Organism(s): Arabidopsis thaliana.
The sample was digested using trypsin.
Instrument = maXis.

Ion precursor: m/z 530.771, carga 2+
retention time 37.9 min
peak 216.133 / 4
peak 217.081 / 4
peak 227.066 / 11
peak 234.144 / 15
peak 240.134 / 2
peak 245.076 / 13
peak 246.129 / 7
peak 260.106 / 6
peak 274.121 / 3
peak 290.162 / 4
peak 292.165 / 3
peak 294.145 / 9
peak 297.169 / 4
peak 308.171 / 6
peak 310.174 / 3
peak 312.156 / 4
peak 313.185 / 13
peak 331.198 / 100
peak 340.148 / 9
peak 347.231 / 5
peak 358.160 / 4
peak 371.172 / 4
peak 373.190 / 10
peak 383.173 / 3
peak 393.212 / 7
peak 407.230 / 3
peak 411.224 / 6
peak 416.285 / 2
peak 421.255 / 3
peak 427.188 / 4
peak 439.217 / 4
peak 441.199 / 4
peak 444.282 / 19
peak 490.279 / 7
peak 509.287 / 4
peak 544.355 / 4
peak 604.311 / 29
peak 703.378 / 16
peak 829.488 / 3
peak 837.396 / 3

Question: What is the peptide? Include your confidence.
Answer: EDLVC(cam)LPSK, probability 0.99

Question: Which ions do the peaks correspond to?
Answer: y2-18 216.133 | a2 217.081 | b2-18 227.066 | y2 234.144 | b2 245.076 | int(C(cam)L-28) 246.129 | int(VC(cam)) 260.106 | int(C(cam)L) 274.121 | y5-17^2 294.145 | y3-18 313.185 | y3 331.198 | b3-18 340.148 | b3 358.160 | int(C(cam)LP) 371.172 | int(LVC(cam)) 373.190 | b4-18 439.217 | y4 444.282 | y5 604.311 | y6 703.378

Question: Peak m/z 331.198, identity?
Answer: The ion y3 accounts for m/z 331.198: the last 3 residues (PSK), charge 1+.

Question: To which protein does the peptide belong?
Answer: 60S ribosomal export protein NMD3 (AT9943_LOCUS6298, A0A7G2EB84), residues 377 to 385 (shared; other genes: 3).

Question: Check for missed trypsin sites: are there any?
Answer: Missed sites: 0.

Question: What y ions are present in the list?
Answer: y2, y3, y4, y5 and y6.